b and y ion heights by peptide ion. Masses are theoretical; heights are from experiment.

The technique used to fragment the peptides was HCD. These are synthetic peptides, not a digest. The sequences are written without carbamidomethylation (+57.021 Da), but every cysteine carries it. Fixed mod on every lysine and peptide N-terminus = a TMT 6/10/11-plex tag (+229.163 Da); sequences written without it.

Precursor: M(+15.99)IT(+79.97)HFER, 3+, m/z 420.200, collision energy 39
175.119 41 (y1)
226.119 2 (y3(2+))
294.648 26 (y4(2+))
304.162 21 (y2)
377.206 26 (b1)
451.230 100 (y3)
490.290 4 (b2)
588.289 21 (y4)

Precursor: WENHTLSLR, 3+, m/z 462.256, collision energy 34
175.119 34 (y1)
288.203 6 (y2)
363.716 11 (y6(2+))
375.235 43 (y3)
398.701 27 (b4(2+))
416.250 15 (b1)
420.738 2 (y7(2+))
449.224 15 (b5(2+))
485.259 1 (y8(2+))
488.319 96 (y4)
505.766 1 (b6(2+))
545.292 45 (b2)
549.282 3 (b7(2+))
589.367 100 (y5)
605.825 4 (b8(2+))
659.335 94 (b3)
726.426 5 (y6)
796.394 3 (b4)
840.469 2 (y7)
969.511 2 (y8)

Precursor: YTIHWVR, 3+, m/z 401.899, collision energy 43
175.119 88 (y1)
274.187 27 (y2)
299.166 10 (y4(2+))
393.234 100 (b1)
460.267 53 (y3)
494.281 81 (b2)
597.326 13 (y4)
607.365 12 (b3)

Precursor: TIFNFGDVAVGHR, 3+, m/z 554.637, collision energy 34
156.593 1 (y2(2+))
175.119 23 (y1)
185.103 2 (y3(2+))
234.638 9 (y4(2+))
270.156 12 (y5(2+))
312.178 7 (y2)
319.690 10 (y6(2+))
331.218 11 (b1)
369.199 60 (y3)
377.204 3 (y7(2+))
405.714 6 (y8(2+))
444.302 68 (b2)
468.268 61 (y4)
479.249 5 (y9(2+))
539.305 100 (y5)
591.370 42 (b3)
638.373 27 (y6)
705.413 81 (b4)
753.400 19 (y7)
810.422 33 (y8)
852.482 5 (b5)
909.503 3 (b6)
957.490 5 (y9)
1024.530 30 (b7)
1071.533 1 (y10)
1123.599 2 (b8)
1194.636 2 (b9)

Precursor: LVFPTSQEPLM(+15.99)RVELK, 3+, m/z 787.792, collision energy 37
343.254 56 (b1)
376.276 26 (y1)
437.290 6 (y5(2+))
442.323 60 (b2)
489.360 19 (y2)
589.391 49 (b3)
615.876 12 (y8(2+))
618.402 11 (y3)
686.444 2 (b4)
717.471 12 (y4)
787.492 100 (b5)
838.466 1 (y12(2+))
873.572 1 (y5)
874.524 6 (b6)
886.993 9 (y13(2+))
937.008 2 (b14(2+))
960.527 6 (y14(2+))
993.550 2 (b15(2+))
1002.582 8 (b7)
1010.061 4 (y15(2+))
1131.625 20 (b8)
1230.744 2 (y8)
1341.762 2 (b10)
1986.093 1 (b15)